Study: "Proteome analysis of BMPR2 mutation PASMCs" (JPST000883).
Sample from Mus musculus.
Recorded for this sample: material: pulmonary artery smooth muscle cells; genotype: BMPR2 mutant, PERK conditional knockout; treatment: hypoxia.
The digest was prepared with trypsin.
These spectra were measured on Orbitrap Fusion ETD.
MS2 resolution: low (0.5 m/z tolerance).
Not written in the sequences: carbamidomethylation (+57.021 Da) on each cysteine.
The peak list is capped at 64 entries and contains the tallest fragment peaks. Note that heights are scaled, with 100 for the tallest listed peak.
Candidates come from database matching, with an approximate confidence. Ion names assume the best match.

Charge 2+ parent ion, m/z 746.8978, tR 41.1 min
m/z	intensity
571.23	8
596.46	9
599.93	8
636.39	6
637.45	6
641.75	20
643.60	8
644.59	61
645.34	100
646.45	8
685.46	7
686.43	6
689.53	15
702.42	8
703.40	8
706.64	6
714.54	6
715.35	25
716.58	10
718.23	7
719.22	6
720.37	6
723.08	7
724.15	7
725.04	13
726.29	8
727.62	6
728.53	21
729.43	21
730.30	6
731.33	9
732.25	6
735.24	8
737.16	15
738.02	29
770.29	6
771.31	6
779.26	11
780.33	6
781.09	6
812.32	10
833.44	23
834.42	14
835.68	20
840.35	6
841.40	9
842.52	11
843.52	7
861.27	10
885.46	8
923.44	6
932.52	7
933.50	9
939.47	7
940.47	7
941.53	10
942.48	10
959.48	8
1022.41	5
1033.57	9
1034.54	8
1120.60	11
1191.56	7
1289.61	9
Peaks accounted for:
833.44: y8
932.52: y9 +V
1033.57: y10 +T
1120.60: y11 +S
1191.56: y12 +A
596.46: y12²⁺
885.46: b10-H2O
689.53: y6 or y14²⁺
729.43: b8-H2O or y7-NH3
738.02: precursor-H2O²⁺
834.42: y8 iso1
1034.54: y10 iso1
Matches:
* DSVASTVSGVVDKTK 90%
PTMs: none; Elemental formula: C62H109N17O25; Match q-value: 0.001; Species: Mus musculus; Order not fixed by the main ion series: D1-V3, S8-K15